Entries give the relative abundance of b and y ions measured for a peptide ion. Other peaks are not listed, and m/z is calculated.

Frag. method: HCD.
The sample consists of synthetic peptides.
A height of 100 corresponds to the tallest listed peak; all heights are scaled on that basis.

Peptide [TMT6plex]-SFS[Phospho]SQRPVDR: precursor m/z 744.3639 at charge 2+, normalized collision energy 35
175.119 100 y1
290.146 2 y2
317.202 13 b1
464.271 10 b2
486.267 21 y4
657.308 6 b9++
1002.461 3 b6
1198.582 4 b8
1313.609 4 b9

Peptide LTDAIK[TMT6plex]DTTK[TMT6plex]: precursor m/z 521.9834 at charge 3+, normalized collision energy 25
215.139 26 b2
330.166 13 b3
376.276 55 y1
401.203 24 b4
436.276 19 b6++
477.323 58 y2
493.790 11 b7++
514.287 25 b5
525.832 100 y5++
544.313 22 b8++
578.371 20 y3
582.374 46 y6++
617.892 23 y7++
675.406 97 y8++
693.398 40 y4
725.930 26 y9++

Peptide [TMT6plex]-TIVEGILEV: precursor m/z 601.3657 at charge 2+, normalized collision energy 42
118.086 7 y1
247.129 2 y2
331.218 14 b1
444.302 29 b2
543.370 23 b3
672.413 23 b4
729.434 100 b5
842.518 27 b6
955.603 2 b7

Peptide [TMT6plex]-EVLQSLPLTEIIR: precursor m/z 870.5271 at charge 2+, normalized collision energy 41
175.119 61 y1
288.203 8 y2
359.213 100 b1
401.287 19 y3
458.281 61 b2
530.330 6 y4
571.365 39 b3
631.377 6 y5
699.424 35 b4
744.461 3 y6
786.456 46 b5
841.514 33 y7
899.540 33 b6
954.598 9 y8
996.593 2 b7
1041.630 18 y9
1109.677 2 b8
1169.689 12 y10
1210.724 1 b9
1282.773 15 y11
1339.767 2 b10
1381.841 11 y12

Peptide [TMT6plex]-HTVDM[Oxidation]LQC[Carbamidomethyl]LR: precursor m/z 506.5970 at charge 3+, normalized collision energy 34
175.119 34 y1
184.118 5 b1++
234.642 31 b2++
284.176 8 b3++
288.203 11 y2
341.690 99 b4++
367.229 36 b1
415.207 67 b5++
448.234 59 y3
468.277 45 b2
567.345 23 b3
576.292 100 y4
682.372 38 b4
689.376 54 y5
829.408 15 b5
836.412 9 y6
951.439 14 y7

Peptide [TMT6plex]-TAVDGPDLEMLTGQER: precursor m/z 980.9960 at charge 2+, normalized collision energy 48
175.119 68 y1
304.162 10 y2
331.218 100 b1
402.255 86 b2
432.220 5 y3
489.242 17 y4
501.323 34 b3
590.289 11 y5
616.350 64 b4
673.372 22 b5
703.373 5 y6
834.414 13 y7
885.452 45 b7
963.456 3 y8
998.536 5 b8
1076.541 16 y9
1127.578 7 b9
1345.642 12 y12

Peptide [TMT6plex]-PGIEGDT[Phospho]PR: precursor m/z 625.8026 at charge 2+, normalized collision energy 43
175.119 45 y1
272.172 100 y2
384.244 16 b2
497.328 14 b3
626.371 17 b4
683.393 4 b5
798.419 13 b6

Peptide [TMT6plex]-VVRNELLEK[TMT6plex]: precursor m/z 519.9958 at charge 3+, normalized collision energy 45
292.708 36 b3++
329.239 94 b1
349.729 17 b4++
376.276 95 y1
414.250 60 b5++
428.307 64 b2
430.768 1 y5++
470.793 17 b6++
505.318 100 y2
527.335 10 b7++
565.840 2 y7++
584.408 7 b3
591.856 8 b8++
615.374 5 y8++
618.402 72 y3
698.451 5 b4
731.486 22 y4
827.494 19 b5
860.529 7 y5
940.578 9 b6
974.572 8 y6
1053.662 4 b7
1182.704 4 b8

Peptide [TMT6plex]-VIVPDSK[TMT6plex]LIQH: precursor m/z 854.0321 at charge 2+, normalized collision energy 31
156.077 18 y1
284.135 4 y2
329.239 65 b1
397.219 3 y3
442.323 73 b2
510.303 3 y4
541.391 90 b3
583.840 7 y8++
599.384 9 b7++
633.374 3 y9++
655.926 33 b8++
689.916 4 y10++
712.468 59 b9++
753.471 32 b5
776.497 100 b10++
840.503 2 b6
867.561 3 y5
954.593 31 y6
1069.620 2 y7
1166.673 65 y8
1197.761 3 b7
1265.741 20 y9
1310.845 4 b8
1378.826 19 y10
1423.929 5 b9

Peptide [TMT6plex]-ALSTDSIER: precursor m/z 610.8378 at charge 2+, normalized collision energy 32
175.119 61 y1
301.207 25 b1
304.162 3 y2
414.291 16 b2
417.246 2 y3
501.323 9 b3
504.278 100 y4
619.305 3 y5
717.398 95 b5
720.352 4 y6
804.430 36 b6
807.384 18 y7
917.514 19 b7
920.468 21 y8
1046.557 34 b8

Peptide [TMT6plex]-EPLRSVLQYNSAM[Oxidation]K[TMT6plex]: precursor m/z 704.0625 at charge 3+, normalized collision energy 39
262.159 2 y2++
359.213 100 b1
363.229 19 b4++
376.276 68 y1
406.745 10 b5++
456.279 19 b6++
512.821 18 b7++
523.311 9 y2
569.350 17 b3
576.851 57 b8++
594.348 6 y3
658.382 28 b9++
681.380 7 y4
715.404 43 b10++
725.451 4 b4
758.920 24 b11++
771.419 2 y11++
794.438 15 b12++
812.483 3 b5
876.487 9 y13++
911.551 6 b6
958.487 3 y6
1024.635 9 b7
1152.694 9 b8
1315.757 2 b9
1516.832 2 b11

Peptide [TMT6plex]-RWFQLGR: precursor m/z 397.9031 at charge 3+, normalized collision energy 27
173.116 4 y3++
175.119 35 y1
193.639 31 b1++
232.140 45 y2
237.145 2 y4++
286.679 8 b2++
310.679 3 y5++
345.224 100 y3
360.213 16 b3++
386.271 17 b1
424.242 62 b4++
473.283 69 y4
480.784 30 b5++
509.295 66 b6++
620.352 22 y5
719.419 4 b3
806.431 12 y6
847.478 3 b4

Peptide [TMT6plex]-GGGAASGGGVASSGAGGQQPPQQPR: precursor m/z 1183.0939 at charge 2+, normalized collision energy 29
175.119 3 y1
272.172 24 y2
287.192 5 b1
344.213 4 b2
400.230 10 y3
401.235 7 b3
472.272 16 b4
543.309 23 b5
625.342 11 y5
630.341 19 b6
687.362 10 b7
722.394 100 y6
744.384 9 b8
801.405 9 b9
850.453 13 y7
900.474 25 b10
971.511 24 b11
978.512 3 y8
1035.533 6 y9
1040.002 2 y24++
1058.543 16 b12
1092.554 16 y10
1145.575 13 b13
1163.592 5 y11
1202.596 6 b14
1220.613 15 y12
1273.633 15 b15
1307.645 15 y13
1330.655 5 b16
1387.676 4 b17
1394.677 21 y14
1465.714 24 y15
1515.735 13 b18
1564.783 3 y16
1621.804 6 y17
1643.793 66 b19
1678.826 7 y18
1735.847 13 y19
1740.846 2 b20
1822.879 11 y20
1893.916 6 y21
1964.953 1 y22
1965.958 4 b22

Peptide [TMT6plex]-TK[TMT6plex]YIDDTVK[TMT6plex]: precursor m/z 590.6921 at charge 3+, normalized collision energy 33
331.218 4 b1
344.742 10 b2++
376.276 31 y1
426.273 19 b3++
475.344 10 y2
482.815 32 b4++
540.329 91 b5++
576.392 47 y3
597.842 100 b6++
648.366 14 b7++
691.419 32 y4
697.900 9 b8++
720.429 6 y8++
919.530 4 y6
1079.650 1 b5
1082.593 2 y7
1194.677 1 b6